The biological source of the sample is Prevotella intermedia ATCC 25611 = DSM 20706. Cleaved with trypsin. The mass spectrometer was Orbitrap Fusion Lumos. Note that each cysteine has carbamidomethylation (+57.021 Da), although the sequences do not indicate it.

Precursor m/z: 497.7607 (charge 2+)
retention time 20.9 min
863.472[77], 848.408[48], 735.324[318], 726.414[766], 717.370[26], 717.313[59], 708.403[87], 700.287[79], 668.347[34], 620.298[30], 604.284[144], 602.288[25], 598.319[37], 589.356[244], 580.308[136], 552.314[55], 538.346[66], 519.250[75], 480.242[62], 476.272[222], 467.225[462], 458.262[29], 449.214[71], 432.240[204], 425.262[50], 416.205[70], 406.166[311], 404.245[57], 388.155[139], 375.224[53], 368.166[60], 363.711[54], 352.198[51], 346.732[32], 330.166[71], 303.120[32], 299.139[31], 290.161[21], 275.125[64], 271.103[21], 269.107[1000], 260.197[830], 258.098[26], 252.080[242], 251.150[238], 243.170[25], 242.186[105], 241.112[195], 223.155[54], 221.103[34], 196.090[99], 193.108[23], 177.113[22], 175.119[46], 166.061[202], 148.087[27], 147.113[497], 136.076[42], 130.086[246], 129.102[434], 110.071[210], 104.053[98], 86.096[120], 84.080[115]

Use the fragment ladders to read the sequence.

The neutral mass calculated from the precursor m/z 497.7607 and charge 2+ is 993.507 Da.

y-ion series, C-terminus onward, starting at 19.018 (water plus a proton):
y1 147.113: +128.095 = K
y2 260.197: +113.084 = L/I
y3 375.224: +115.027 = D
y4 476.272: +101.048 = T
y5 589.356: +113.084 = L/I
y6 726.414: +137.058 = H
y7 863.472: +137.058 = H
Spacing between the final y ion and MH+: 131.04 = M

b series | from N-terminus | start H+ (1.007):
b2 269.107: +268.100 = a gap, perhaps H + M
b3 406.166: +137.059 = H
b4 519.250: +113.084 = L/I
b5 620.298: +101.048 = T
b6 735.324: +115.026 = D
b7 848.408: +113.084 = L/I
Mass difference, last b ion to MH+ minus H2O: 128.10 = K

The matched peptide is MHHLTDLK, calculated mass 993.507 Da. The steps do not tell L from I, so the letters chosen there are not shown by the ladders.

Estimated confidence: almost certain, 99%
Assigned peaks:
m/z 269.11: b2
m/z 260.20: y2
m/z 726.41: y6
m/z 147.11: y1
m/z 467.23: int HLTD
m/z 129.10: y1-H2O
m/z 735.32: b6
m/z 406.17: b3
m/z 130.09: y1-NH3
m/z 589.36: y5
m/z 251.15: int HL
m/z 476.27: y4
m/z 110.07: immonium H
m/z 432.24: y7^2
m/z 241.11: a2
m/z 388.16: b3-H2O
m/z 86.10: immonium L/I
m/z 84.08: immonium K-NH3
m/z 242.19: y2-H2O
m/z 104.05: immonium M
m/z 708.40: y6-H2O
m/z 863.47: y7
m/z 519.25: b4
m/z 330.17: int LTD
m/z 275.13: int HH
m/z 368.17: b6^2
m/z 717.31: b6-H2O
m/z 363.71: y6^2
m/z 223.16: int HL-CO
m/z 375.22: y3
m/z 352.20: int HLT
m/z 848.41: b7
m/z 620.30: b5
m/z 458.26: y4-H2O
m/z 243.17: y2-NH3
m/z 602.29: b5-H2O